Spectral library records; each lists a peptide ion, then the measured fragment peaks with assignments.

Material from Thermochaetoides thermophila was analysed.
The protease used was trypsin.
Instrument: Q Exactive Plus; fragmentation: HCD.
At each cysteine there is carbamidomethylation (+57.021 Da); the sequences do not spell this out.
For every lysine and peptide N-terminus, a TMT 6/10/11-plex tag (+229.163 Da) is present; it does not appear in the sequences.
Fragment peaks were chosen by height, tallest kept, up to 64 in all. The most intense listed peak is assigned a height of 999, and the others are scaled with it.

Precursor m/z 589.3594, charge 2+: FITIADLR
112.087[12] <immonium R-NH3>
120.081[22] <immonium F>
149.542[11]
149.549[10]
149.556[37]
149.563[12]
149.569[13]
156.113[15]
158.092[26] <y1-NH3>
173.467[17]
175.119[125] <y1>
201.123[12]
230.170[107] <cleaved tag>
248.180[46]
271.176[50] <y2-NH3>
288.202[999] <y2>
349.243[38] <a1>
361.182[13]
376.275[20]
377.238[122] <b1>
386.201[10] <y3-NH3>
414.291[13]
462.327[23] <a2>
476.209[16]
490.322[96] <b2>
545.333[10]
547.341[10]
567.348[13]
573.359[20] <b3-H2O>
580.354[14] <p-H2O(2+)>
587.351[10] <y5>
591.369[131] <b3>
676.460[16] <a4>
686.442[25] <b4-H2O>
688.398[43] <y6>
690.341[29]
704.453[88] <b4>
775.491[62] <b5>
789.401[33]
790.403[37]
801.482[56] <y7>
818.532[22]
846.493[12]
889.515[31]
890.517[763] <b6>
919.512[11]
920.517[15]
948.551[38]
1003.595[19] <b7>
1019.588[26]
1020.587[117]
1022.596[122]
Probability: 99%

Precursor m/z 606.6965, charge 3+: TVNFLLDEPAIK
102.054[53] <immonium E>
120.080[202] <immonium F>
141.102[79] <int PA-CO>
157.133[69]
159.091[55]
169.097[155] <int PA>
173.466[239]
229.118[77] <int LD>
230.169[101] <cleaved tag>
245.076[136] <int DE>
298.176[55]
329.227[277] <y4(2+)>
331.217[99] <b1>
346.202[55]
376.274[638] <y1>
402.743[50]
430.284[79] <b2>
444.301[161]
489.358[539] <y2>
506.273[58]
524.272[47]
539.338[90]
544.328[462] <b3>
557.384[143]
560.395[343] <y3>
590.566[42]
590.766[63]
623.342[102]
629.343[65]
635.317[50]
653.197[62]
653.400[58]
657.448[961] <y4>
663.401[129] <a4>
675.435[58]
676.201[88]
676.403[157]
685.904[45]
686.427[137]
690.395[44]
691.396[999] <b4>
737.952[84]
738.205[150]
742.427[49]
750.342[115]
757.462[100]
768.486[70] <y5-H2O>
776.485[46] <a5>
786.493[78] <y5>
787.453[50] <b5-NH3>
798.487[44]
804.481[662] <b5>
816.494[48]
821.381[74]
845.003[63]
845.250[62]
851.451[60]
901.516[176] <y6>
917.564[128] <b6>
1014.600[47] <y7>
1032.590[315] <b7>
1065.450[54]
1075.526[42]
1161.632[209] <b8>
Probability: 99%

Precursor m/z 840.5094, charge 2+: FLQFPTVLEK
101.729[21]
120.081[24] <immonium F>
136.075[19]
159.091[34]
173.149[23]
173.464[21]
176.159[35]
188.159[26]
229.166[22]
230.170[547] <cleaved tag>
242.149[23] <int LQ>
248.180[24]
280.165[18] <int PTV-H2O>
298.175[22] <int PTV>
349.243[160] <a1>
376.275[331] <y1>
377.238[439] <b1>
440.248[25]
462.327[97] <a2>
490.322[407] <b2>
505.317[203] <y2>
507.348[41]
578.301[24]
590.385[128] <a3>
600.351[18]
617.381[40]
618.380[851] <b3>
642.332[48]
681.300[20]
717.469[116] <y4>
721.462[19]
737.456[210] <a4>
758.444[43]
764.445[22]
765.449[580] <b4>
780.366[27]
800.886[25]
818.513[113] <y5>
819.001[25]
831.504[76] <p-H2O(2+)>
832.000[149] <p-NH3(2+)>
897.562[40] <y6-H2O>
905.507[19]
914.567[42]
915.570[999] <y6>
935.556[19] <a6>
963.549[75] <b6>
970.478[20]
1034.624[41]
1044.615[36] <b7-H2O>
1061.634[20]
1062.634[412]
1137.536[18]
1173.673[64] <y8-NH3>
1175.704[56] <b8>
1190.696[134] <y8>
1195.592[39]
1303.781[120] <y9>
1304.766[113]
1305.751[42]
1322.756[19]
1450.853[26]
1521.888[19]
1522.887[53]
Probability: 99%

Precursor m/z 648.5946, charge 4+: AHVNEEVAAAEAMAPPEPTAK
104.053[54] <immonium M>
143.081[26] <int AA>
173.470[36]
195.112[45] <int PP>
199.107[60] <int PT>
201.087[51] <int AE>
227.102[90] <int PE>
230.170[66] <cleaved tag>
248.180[24]
272.123[61] <int AAE>
296.159[42]
323.209[175] <y4(2+)>
324.154[170] <int PPE>
326.191[24] <b4(2+)>
343.160[41] <int VNE>
376.275[149] <y1>
390.713[60] <b5(2+)>
436.257[52] <y6(2+)>
438.265[33] <b2>
441.236[49]
447.312[122] <y2>
455.234[394] <b6(2+)>
475.778[34] <y7-H2O(2+)>
484.281[38]
484.783[999] <y7(2+)>
487.229[30]
489.359[100]
490.770[66]
495.763[34] <b7-H2O(2+)>
504.768[450] <b7(2+)>
531.281[42] <b8-H2O(2+)>
537.334[37] <b3>
539.787[35]
540.287[738] <b8(2+)>
548.359[110] <y3>
551.258[25]
575.304[27]
575.369[25]
575.805[696] <b9(2+)>
579.770[26]
593.863[41]
602.443[63]
611.324[290] <b10(2+)>
626.378[27]
629.384[25]
639.362[26]
644.408[28]
645.412[579] <y4>
651.377[25] <b4>
661.850[27]
673.480[77]
675.845[365] <b11(2+)>
711.363[114] <b12(2+)>
730.366[24]
756.445[37] <y5-H2O>
774.455[62] <y5>
780.419[29] <b5>
871.508[295] <y6>
909.462[84] <b6>
968.560[223] <y7>
1008.530[107] <b7>
1079.567[103] <b8>
1150.601[70] <b9>
1158.531[50]
Probability: 99%